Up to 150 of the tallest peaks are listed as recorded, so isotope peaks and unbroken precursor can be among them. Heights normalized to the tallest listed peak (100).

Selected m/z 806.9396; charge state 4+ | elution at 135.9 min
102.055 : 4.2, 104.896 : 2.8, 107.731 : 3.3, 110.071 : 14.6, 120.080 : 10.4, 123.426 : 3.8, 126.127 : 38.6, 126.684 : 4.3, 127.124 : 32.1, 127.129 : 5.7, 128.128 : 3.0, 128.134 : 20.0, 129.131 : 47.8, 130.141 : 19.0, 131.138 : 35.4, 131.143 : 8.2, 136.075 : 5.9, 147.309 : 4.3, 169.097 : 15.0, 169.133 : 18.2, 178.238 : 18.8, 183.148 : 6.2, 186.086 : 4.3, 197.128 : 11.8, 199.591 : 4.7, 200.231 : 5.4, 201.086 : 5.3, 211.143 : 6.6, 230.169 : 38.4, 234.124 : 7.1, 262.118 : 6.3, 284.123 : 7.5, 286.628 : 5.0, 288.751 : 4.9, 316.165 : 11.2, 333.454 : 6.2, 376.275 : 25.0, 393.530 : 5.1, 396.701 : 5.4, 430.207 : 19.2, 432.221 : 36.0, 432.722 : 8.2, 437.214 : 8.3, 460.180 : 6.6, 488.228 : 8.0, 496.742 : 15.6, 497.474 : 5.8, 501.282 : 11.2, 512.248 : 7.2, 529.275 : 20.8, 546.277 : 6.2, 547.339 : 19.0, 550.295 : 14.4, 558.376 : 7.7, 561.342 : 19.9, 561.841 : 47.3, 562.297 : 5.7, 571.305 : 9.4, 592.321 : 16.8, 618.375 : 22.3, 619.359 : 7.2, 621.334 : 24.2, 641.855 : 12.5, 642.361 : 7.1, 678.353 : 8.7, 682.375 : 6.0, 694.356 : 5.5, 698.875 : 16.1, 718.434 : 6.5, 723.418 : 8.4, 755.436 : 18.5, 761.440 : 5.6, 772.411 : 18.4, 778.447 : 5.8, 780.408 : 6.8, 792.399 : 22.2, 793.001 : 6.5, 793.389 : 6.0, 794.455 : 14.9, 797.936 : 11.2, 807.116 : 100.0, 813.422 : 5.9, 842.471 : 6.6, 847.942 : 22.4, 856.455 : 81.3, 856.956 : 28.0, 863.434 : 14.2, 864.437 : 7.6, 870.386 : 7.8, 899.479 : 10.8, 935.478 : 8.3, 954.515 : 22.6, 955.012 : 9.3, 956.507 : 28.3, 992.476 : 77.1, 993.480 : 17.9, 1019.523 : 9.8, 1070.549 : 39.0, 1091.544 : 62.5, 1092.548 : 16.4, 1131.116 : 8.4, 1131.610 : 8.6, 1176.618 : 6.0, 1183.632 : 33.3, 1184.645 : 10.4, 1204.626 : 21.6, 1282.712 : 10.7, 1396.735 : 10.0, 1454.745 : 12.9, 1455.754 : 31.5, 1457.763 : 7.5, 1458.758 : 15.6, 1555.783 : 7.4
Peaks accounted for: [(376.28, "y1"), (547.34, "y3"), (618.38, "y4"), (755.44, "y5"), (842.47, "y6"), (899.48, "y7"), (956.51, "y8"), (1070.55, "y9"), (1183.63, "y10"), (592.32, "y10^2"), (1282.71, "y11"), (641.86, "y11^2"), (1396.74, "y12"), (698.88, "y12^2"), (772.41, "y13^2"), (856.46, "y15^2"), (571.31, "y15^3"), (954.52, "y17^2"), (437.21, "b4"), (550.30, "b5"), (621.33, "b6"), (678.35, "b7"), (792.40, "b8"), (396.70, "b8^2"), (863.43, "b9"), (432.22, "b9^2"), (992.48, "b10"), (496.74, "b10^2"), (1091.54, "b11"), (546.28, "b11^2"), (1204.63, "b12"), (847.94, "y15-NH3^2"), (488.23, "b10-NH3^2"), (169.10, "PA internal"), (169.13, "PV-CO internal"), (183.15, "LP-CO internal"), (186.09, "NA internal"), (197.13, "PV internal"), (201.09, "AE internal"), (211.14, "LP internal"), (234.12, "FN-CO internal"), (262.12, "FN internal"), (316.17, "PAF internal"), (430.21, "PAFN internal"), (529.28, "PAFNV internal"), (642.36, "PAFNVI internal"), (102.06, "immonium E"), (110.07, "immonium H"), (120.08, "immonium F"), (230.17, "intact tag"), (126.13, "reporter"), (127.12, "reporter"), (127.13, "reporter"), (128.13, "reporter"), (128.13, "reporter"), (129.13, "reporter"), (130.14, "reporter"), (131.14, "reporter"), (131.14, "reporter"), (432.72, "b9^2 iso1"), (856.96, "y15^2 iso1"), (864.44, "b9 iso1"), (955.01, "y17^2 iso1"), (993.48, "b10 iso1"), (1092.55, "b11 iso1"), (1184.65, "y10 iso1")]
Proposed peptide: HIADLAGNAEVILPVPAFNVINGGSHAGNK(+229.16) [0.99]
Formula: C141[13C]4H231N40[15N]O42; Calculated monoisotopic mass: 3223.7305 Da; Share of listed intensity explained: 71%; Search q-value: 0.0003; From protein: phosphopyruvate hydratase (ENO1, A0ABI8AHC4); Location: 133-162; Observed mass: 3223.729 Da; Order not shown by the fragments: H1-D4, P14-V15, P16-A17, G28-N29

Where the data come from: The sample material stems from Felis catus. Proteolysis: trypsin. The mass spectrometer used for acquisition was Orbitrap Fusion Lumos.